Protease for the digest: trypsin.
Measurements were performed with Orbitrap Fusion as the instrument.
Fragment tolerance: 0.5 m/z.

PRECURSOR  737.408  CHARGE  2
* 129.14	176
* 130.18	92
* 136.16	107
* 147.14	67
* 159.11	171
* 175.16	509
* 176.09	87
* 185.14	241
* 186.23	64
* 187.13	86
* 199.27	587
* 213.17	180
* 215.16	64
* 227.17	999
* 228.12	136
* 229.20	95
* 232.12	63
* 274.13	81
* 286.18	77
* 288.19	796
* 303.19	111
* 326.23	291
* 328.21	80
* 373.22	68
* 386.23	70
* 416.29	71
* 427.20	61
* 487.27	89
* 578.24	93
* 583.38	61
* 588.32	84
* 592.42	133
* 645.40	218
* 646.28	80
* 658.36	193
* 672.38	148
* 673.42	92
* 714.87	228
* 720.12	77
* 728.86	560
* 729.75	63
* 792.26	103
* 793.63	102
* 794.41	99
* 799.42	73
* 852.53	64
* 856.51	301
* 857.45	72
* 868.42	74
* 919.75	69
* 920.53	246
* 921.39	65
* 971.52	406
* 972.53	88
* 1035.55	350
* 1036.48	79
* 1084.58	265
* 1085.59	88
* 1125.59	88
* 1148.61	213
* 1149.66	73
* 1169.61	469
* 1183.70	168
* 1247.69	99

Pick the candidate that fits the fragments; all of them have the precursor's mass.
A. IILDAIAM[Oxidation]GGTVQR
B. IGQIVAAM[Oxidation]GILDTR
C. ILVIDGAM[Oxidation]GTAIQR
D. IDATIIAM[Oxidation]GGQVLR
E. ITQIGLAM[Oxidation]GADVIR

Best fit: C
The matched b and y ions number 6 for A, 3 for B, 13 for C, 4 for D and 4 for E.

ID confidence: 0.99
Identified fragments:
mz,ion
175.16,y1
199.27,a2
227.17,b2
286.18,y2-NH3
303.19,y2
326.23,b3
416.29,y3
487.27,y4
583.38,a6
588.32,y5
645.40,y6
646.28,y6 13C
728.86,parent-H2O^2
868.42,b9-H2O
920.53,y9
921.39,y9 13C
1035.55,y10
1036.48,y10 13C
1148.61,y11
1149.66,y11 13C
1247.69,y12